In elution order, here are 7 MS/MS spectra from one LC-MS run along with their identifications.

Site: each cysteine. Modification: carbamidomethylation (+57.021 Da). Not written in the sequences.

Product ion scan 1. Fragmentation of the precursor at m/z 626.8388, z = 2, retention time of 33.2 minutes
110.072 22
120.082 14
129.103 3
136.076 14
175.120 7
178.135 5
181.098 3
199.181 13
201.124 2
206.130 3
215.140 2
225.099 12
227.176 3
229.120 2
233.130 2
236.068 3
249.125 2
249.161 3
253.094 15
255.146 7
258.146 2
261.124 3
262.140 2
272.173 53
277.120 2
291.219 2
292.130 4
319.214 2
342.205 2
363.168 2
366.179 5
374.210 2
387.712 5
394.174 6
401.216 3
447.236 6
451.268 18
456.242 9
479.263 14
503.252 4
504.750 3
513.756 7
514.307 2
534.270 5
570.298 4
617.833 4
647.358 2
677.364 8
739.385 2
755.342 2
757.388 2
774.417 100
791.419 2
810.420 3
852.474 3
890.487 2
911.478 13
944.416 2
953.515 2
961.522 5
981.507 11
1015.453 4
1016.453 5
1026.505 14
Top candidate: LIDHPYLEPR (prob. 0.99)
PTMs: none
Cleavages seen: 9 of 9
From protein: Serine/threonine-protein phosphatase 2A activator (PTPA, Q15257)
Order not shown by the fragments: none
Labelled peaks: 110.072 [H immonium] | 136.076 [Y immonium] | 175.120 [y1] | 199.181 [a2] | 201.124 [internal-ID-CO] | 225.099 [internal-DH-CO] | 227.176 [b2] | 229.120 [internal-ID] | 233.130 [internal-PY-CO] | 253.094 [internal-DH] | 255.146 [y2-NH3] | 261.124 [internal-PY] | 272.173 [y2] | 342.205 [b3] | 366.179 [internal-IDH] | 374.210 [internal-PYL] | 387.712 [y6++] | 401.216 [y3] | 447.236 [y7-H2O++] | 451.268 [a4] | 456.242 [y7++] | 479.263 [b4] | 503.252 [internal-PYLE] | 504.750 [y8-H2O++] | 513.756 [y8++] | 570.298 [y9++] | 617.833 [precursor-H2O++] | 677.364 [y5] | 739.385 [b6] | 757.388 [y6-NH3] | 774.417 [y6] | 911.478 [y7] | 953.515 [a8] | 981.507 [b8] | 1026.505 [y8]

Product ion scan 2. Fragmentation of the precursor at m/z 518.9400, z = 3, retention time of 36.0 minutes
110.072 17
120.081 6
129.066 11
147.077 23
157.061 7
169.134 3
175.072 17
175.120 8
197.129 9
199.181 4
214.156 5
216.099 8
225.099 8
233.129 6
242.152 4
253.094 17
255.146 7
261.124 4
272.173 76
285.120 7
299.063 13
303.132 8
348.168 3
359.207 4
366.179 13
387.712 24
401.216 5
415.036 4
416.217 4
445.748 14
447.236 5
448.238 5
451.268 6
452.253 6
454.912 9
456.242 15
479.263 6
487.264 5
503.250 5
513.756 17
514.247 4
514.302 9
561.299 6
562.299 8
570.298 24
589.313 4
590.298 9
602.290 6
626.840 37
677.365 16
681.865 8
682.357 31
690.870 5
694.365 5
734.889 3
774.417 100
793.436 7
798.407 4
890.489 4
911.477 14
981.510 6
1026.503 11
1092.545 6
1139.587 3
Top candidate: SSQLIDHPYLEPR (prob. 0.90)
PTMs: none
Cleavages seen: 11 of 12
From protein: Serine/threonine-protein phosphatase 2A activator (PTPA, Q15257)
Order not shown by the fragments: none
Labelled peaks: 110.072 [H immonium] | 147.077 [a2] | 157.061 [b2-H2O] | 175.072 [b2] | 175.120 [y1] | 214.156 [internal-QL-CO] | 216.099 [internal-SQ] | 225.099 [internal-DH-CO] | 233.129 [internal-PY-CO] | 242.152 [internal-QL] | 253.094 [internal-DH] | 255.146 [y2-NH3] | 261.124 [internal-PY] | 272.173 [y2] | 285.120 [b3-H2O] | 303.132 [b3] | 366.179 [internal-IDH] | 387.712 [y6++] | 401.216 [y3] | 416.217 [b4] | 447.236 [y7-H2O++] | 456.242 [y7++] | 479.263 [internal-LIDH] | 503.250 [internal-PYLE] | 513.756 [y8++] | 514.302 [y4] | 561.299 [y9-H2O++] | 570.298 [y9++] | 626.840 [y10++] | 677.365 [y5] | 681.865 [y11-H2O++] | 682.357 [y11-NH3++] | 690.870 [y11++] | 774.417 [y6] | 911.477 [y7] | 1026.503 [y8] | 1139.587 [y9]

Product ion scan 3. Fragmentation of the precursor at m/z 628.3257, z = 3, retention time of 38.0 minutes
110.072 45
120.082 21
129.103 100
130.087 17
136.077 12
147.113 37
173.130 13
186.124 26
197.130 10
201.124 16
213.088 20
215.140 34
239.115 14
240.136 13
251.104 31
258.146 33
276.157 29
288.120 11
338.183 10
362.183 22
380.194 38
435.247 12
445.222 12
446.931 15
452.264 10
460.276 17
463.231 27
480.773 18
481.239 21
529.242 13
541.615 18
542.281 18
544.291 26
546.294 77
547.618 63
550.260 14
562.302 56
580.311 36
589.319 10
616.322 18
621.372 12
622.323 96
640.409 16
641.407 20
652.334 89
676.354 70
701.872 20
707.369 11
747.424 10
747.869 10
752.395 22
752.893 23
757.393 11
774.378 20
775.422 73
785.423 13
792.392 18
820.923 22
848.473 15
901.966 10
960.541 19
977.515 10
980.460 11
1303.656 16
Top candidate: EIHTVPDMGKWKRSQA (prob. 0.99)
PTMs: none
Cleavages seen: 8 of 15
From protein: Serine/threonine-protein phosphatase 2A activator (PTPA, Q15257)
Order not shown by the fragments: E1-I2, P6-D7, W11-A16
Labelled peaks: 110.072 [H immonium] | 173.130 [internal-TV-CO] | 186.124 [internal-GK] | 197.130 [internal-VP] | 201.124 [internal-TV] | 213.088 [internal-PD] | 215.140 [a2] | 239.115 [internal-HT] | 288.120 [y3-NH3] | 338.183 [internal-HTV] | 362.183 [b3-H2O] | 380.194 [b3] | 452.264 [y7++] | 463.231 [b4-H2O] | 480.773 [y8++] | 481.239 [b4] | 529.242 [internal-PDMGK] | 546.294 [y9++] | 547.618 [y14+++] | 562.302 [b5-H2O] | 580.311 [b5] | 622.323 [precursor-H2O+++] | 652.334 [y11++] | 701.872 [y12++] | 752.395 [y13++] | 752.893 [y13++ 13C] | 774.378 [b7-H2O] | 775.422 [y6] | 792.392 [b7] | 820.923 [y14++] | 960.541 [y8] | 980.460 [b9] | 1303.656 [y11]

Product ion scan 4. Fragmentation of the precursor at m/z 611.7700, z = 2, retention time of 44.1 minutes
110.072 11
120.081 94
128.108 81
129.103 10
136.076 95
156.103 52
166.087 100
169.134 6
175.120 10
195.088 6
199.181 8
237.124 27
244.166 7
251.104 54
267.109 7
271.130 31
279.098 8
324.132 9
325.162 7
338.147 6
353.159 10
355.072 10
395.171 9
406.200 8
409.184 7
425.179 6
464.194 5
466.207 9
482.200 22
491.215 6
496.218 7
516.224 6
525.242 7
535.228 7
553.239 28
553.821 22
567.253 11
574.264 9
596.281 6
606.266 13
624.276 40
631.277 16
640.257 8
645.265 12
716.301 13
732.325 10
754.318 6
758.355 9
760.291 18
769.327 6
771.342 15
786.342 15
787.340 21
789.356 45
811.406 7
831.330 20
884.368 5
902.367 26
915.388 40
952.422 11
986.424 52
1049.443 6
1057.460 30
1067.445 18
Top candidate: (+42.01)-IDYGTGHEAAF (prob. 0.90)
PTMs: acetylation on the N-terminus
Cleavages seen: 9 of 10
From protein: Serine/threonine-protein phosphatase 2A activator (PTPA, Q15257)
Order not shown by the fragments: T5-G6
Labelled peaks: 110.072 [H immonium] | 120.081 [F immonium] | 128.108 [a1] | 136.076 [Y immonium] | 156.103 [b1] | 166.087 [y1] | 195.088 [internal-GH] | 237.124 [y2] | 251.104 [internal-DY-CO] | 267.109 [internal-HE] | 271.130 [b2] | 279.098 [internal-DY] | 324.132 [internal-GHE] | 338.147 [internal-HEA] | 353.159 [internal-GTGH] | 395.171 [internal-GHEA] | 406.200 [a3] | 409.184 [internal-HEAA] | 425.179 [internal-TGHE] | 491.215 [b4] | 574.264 [y5] | 771.342 [y8-H2O] | 786.342 [b7] | 789.356 [y8] | 915.388 [b8] | 952.422 [y9] | 986.424 [b9] | 1049.443 [y10-H2O] | 1057.460 [b10] | 1067.445 [y10]

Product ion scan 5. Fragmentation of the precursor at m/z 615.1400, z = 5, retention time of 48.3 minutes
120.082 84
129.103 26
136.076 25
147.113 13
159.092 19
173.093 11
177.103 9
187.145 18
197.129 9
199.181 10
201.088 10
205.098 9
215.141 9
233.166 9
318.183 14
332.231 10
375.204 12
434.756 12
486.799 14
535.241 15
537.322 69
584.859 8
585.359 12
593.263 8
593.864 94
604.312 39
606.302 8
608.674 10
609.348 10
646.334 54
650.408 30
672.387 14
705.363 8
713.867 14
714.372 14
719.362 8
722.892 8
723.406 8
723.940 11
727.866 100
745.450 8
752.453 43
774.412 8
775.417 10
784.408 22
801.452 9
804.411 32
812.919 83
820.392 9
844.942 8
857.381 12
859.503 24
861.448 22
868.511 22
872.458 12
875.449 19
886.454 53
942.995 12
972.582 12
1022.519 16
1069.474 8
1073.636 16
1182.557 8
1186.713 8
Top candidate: GKWKRSQAYADYIGFILTLNEGVKGKK as its M+1 isotope (prob. 0.90)
PTMs: none
Cleavages seen: 11 of 26
From protein: Serine/threonine-protein phosphatase 2A activator (PTPA, Q15257)
Order not shown by the fragments: G1-D11, N20-K24, G25-K26
Labelled peaks: 120.082 [F immonium] | 129.103 [y1-H2O] | 136.076 [Y immonium] | 147.113 [y1] | 159.092 [W immonium] | 177.103 [internal-GF-CO] | 187.145 [internal-LT-CO] | 197.129 [internal-LT-H2O] | 205.098 [internal-GF] | 215.141 [internal-LT] | 318.183 [internal-IGF] | 332.231 [y3] | 486.799 [y9++] | 537.322 [y10++] | 584.859 [y11-H2O++] | 585.359 [y11-H2O++ 13C] | 593.864 [y11++] | 646.334 [b11++] | 650.408 [y12++] | 723.940 [y13++] | 727.866 [b12++] | 752.453 [y14++] | 784.408 [b13++] | 804.411 [b14-NH3++] | 812.919 [b14++] | 859.503 [y8] | 886.454 [b15++] | 942.995 [b16++] | 972.582 [y9] | 1073.636 [y10] | 1186.713 [y11]
Further peaks fit a co-eluting peptide: TGPFAEHSNQLWNISAVPSWSK (4+, m/z 614.81): 604.312 [y5] | 861.448 [y8] | 1069.474 [b10] | 1182.557 [b11]

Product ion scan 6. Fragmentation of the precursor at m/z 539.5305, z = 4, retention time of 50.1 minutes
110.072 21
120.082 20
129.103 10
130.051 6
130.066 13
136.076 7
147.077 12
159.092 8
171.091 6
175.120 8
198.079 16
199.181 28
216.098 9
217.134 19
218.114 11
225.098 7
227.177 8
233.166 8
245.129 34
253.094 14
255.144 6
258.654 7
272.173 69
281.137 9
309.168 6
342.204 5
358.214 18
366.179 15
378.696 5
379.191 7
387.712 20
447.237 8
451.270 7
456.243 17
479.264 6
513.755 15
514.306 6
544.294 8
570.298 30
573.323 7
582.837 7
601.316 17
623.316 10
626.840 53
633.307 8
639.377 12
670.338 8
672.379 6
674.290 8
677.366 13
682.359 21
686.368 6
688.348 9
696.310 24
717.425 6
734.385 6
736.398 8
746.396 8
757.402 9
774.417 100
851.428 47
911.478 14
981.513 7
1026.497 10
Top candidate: PFIWGSSQLIDHPYLEPR (prob. 0.99)
PTMs: none
Cleavages seen: 14 of 17
From protein: Serine/threonine-protein phosphatase 2A activator (PTPA, Q15257)
Order not shown by the fragments: P1-F2, S7-Q8, L15-E16
Labelled peaks: 110.072 [H immonium] | 120.082 [F immonium] | 136.076 [Y immonium] | 159.092 [W immonium] | 175.120 [y1] | 199.181 [internal-LI-CO] | 216.098 [internal-SQ] | 217.134 [a2] | 225.098 [internal-DH-CO] | 227.177 [internal-LI] | 245.129 [b2] | 253.094 [internal-DH] | 255.144 [y2-NH3] | 272.173 [y2] | 342.204 [internal-LID] | 358.214 [b3] | 366.179 [internal-IDH] | 387.712 [y6++] | 447.237 [y7-H2O++] | 456.243 [y7++] | 479.264 [internal-LIDH] | 513.755 [y8++] | 514.306 [y4] | 544.294 [b4] | 570.298 [y9++] | 573.323 [a5] | 601.316 [b5] | 626.840 [y10++] | 670.338 [b6-H2O] | 677.366 [y5] | 682.359 [y11-NH3++] | 688.348 [b6] | 734.385 [y12++] | 774.417 [y6] | 911.478 [y7] | 1026.497 [y8]

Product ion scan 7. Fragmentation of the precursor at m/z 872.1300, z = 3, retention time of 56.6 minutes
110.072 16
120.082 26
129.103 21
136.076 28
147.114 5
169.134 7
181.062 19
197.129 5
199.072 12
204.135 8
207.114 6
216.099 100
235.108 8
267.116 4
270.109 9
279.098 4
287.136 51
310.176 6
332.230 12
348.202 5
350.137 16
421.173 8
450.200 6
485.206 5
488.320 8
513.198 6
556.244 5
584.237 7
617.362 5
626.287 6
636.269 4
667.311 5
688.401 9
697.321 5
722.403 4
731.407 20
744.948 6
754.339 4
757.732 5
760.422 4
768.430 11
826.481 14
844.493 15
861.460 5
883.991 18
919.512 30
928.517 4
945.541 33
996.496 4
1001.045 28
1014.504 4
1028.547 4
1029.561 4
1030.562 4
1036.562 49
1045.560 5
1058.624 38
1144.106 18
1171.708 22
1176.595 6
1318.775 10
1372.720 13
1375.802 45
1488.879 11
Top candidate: (+43.01)-KRSQAYADYIGFILTLNEGVKGK (prob. 0.90)
PTMs: carbamylation on the N-terminus
Cleavages seen: 19 of 22
From protein: Serine/threonine-protein phosphatase 2A activator (PTPA, Q15257)
Order not shown by the fragments: K1-R2, S3-Q4, G19-V20
Labelled peaks: 120.082 [F immonium] | 129.103 [y1-H2O] | 136.076 [Y immonium] | 147.114 [y1] | 204.135 [y2] | 207.114 [internal-AY-CO] | 216.099 [internal-SQ] | 235.108 [internal-AY] | 279.098 [internal-DY] | 287.136 [internal-SQA] | 332.230 [y3] | 350.137 [internal-YAD] | 421.173 [internal-AYAD] | 450.200 [internal-SQAY] | 488.320 [y5] | 513.198 [internal-YADY] | 617.362 [y6] | 688.401 [y13++] | 731.407 [y7] | 744.948 [y14++] | 826.481 [y15++] | 844.493 [y8] | 883.991 [y16++] | 919.512 [y17++] | 928.517 [y9-NH3] | 945.541 [y9] | 1001.045 [y18++] | 1036.562 [y19++] | 1058.624 [y10] | 1144.106 [y21++] | 1171.708 [y11] | 1318.775 [y12] | 1375.802 [y13] | 1488.879 [y14]

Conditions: Sample organism: Homo sapiens. MS2 fragmentation method: HCD.